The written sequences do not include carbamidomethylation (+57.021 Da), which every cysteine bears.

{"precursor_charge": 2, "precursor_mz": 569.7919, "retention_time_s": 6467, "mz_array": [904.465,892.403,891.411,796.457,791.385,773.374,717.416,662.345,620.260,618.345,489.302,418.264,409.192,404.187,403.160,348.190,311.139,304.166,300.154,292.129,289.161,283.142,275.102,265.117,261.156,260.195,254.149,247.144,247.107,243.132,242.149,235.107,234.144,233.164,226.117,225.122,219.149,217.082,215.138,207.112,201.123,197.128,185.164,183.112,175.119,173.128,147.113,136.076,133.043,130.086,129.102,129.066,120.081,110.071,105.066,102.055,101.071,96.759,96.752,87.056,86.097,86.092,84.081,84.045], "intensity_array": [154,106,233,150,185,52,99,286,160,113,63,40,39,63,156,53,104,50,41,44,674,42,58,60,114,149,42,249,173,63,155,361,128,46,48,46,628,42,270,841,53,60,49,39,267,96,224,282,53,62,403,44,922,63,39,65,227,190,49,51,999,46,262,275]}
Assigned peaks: [(147.11, "y1"), (261.16, "y2"), (662.35, "y7"), (791.39, "y8"), (904.47, "y9"), (235.11, "b2"), (348.19, "b3"), (129.10, "y1-18"), (130.09, "y1-17"), (773.37, "y8-18"), (207.11, "a2"), (300.15, "internal-LEG"), (84.05, "E-18 immonium"), (84.08, "K-17 immonium"), (86.10, "L/I immonium"), (87.06, "N immonium"), (102.06, "E immonium"), (120.08, "F immonium")]
Possible sequences: {"SFLEGSGSINK": "near certain, 99%"}
Chemical formula: C49H79N13O18; Intensity explained: 48%; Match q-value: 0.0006; Order taken from the database: S1-F2, G5-I9

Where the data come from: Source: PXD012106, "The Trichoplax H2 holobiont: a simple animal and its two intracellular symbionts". The material is from Trichoplax sp. H2. Sample details: material: whole animals. Digestion enzyme: trypsin. Note that the data were acquired on Q Exactive with HCD fragmentation.